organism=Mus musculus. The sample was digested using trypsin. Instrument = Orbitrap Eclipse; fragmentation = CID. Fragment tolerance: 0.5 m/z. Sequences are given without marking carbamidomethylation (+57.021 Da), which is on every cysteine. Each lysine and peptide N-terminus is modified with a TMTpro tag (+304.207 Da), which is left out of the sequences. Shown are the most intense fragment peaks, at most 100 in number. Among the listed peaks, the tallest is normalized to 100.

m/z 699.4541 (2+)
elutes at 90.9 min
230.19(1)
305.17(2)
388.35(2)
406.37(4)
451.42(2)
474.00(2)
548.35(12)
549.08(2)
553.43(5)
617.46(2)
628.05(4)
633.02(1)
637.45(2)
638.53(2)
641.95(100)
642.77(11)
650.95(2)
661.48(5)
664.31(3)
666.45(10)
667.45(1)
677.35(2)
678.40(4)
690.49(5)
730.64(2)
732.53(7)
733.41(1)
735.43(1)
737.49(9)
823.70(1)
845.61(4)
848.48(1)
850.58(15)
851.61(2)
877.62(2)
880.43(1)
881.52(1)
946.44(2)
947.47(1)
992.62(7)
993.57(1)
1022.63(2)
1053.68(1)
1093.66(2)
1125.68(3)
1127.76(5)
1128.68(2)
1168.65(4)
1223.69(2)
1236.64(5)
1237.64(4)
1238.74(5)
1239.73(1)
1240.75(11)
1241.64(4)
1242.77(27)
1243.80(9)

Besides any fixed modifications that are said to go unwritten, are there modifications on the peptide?
No, there is none to report.

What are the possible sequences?
* TFALLPK [85%]
* TFLALPK [10%]
The order of two neighbouring residues is in doubt.

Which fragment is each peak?
b1 406.37
y1 451.42
y2 548.35
b2 553.43
y3 661.48
precursor-H2O++ 690.49
b4 737.49
y5 845.61
b5 850.58
b5 13C 851.61
y6 992.62
y6 13C 993.57